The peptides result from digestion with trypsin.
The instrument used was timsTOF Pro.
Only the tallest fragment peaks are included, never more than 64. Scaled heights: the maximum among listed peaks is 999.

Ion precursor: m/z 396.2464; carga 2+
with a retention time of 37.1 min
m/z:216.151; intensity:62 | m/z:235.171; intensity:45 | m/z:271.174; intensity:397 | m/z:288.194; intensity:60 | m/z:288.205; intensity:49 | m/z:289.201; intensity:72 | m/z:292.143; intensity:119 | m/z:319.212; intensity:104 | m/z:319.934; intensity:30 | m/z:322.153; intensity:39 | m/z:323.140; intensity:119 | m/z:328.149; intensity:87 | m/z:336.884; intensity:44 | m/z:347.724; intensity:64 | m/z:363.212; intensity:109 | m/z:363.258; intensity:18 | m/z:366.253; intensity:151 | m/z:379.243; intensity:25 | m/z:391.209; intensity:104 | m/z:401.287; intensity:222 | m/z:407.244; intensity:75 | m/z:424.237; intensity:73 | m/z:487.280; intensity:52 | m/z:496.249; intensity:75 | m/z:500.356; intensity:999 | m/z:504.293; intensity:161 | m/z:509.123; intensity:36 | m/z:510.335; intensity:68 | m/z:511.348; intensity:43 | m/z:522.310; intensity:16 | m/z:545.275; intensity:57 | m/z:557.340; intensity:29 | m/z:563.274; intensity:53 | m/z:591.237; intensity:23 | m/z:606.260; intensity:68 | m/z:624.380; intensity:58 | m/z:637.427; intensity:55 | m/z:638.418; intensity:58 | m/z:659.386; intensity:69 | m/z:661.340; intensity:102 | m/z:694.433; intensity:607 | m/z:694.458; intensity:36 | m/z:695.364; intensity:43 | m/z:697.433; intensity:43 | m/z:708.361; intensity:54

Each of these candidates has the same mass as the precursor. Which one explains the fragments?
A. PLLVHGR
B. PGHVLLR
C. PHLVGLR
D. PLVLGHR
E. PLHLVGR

Answer: B
Matched b and y ions per candidate: 2 for A, 10 for B, 4 for C, 2 for D and 2 for E.

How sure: 98%
Peaks accounted for:
  271.174 y2-NH3
  288.205 y2
  292.143 b3
  319.212 y5^2+
  347.724 y6^2+
  363.212 a4
  391.209 b4
  401.287 y3
  407.244 int(GHVL)
  500.356 y4
  504.293 b5
  637.427 y5
  694.433 y6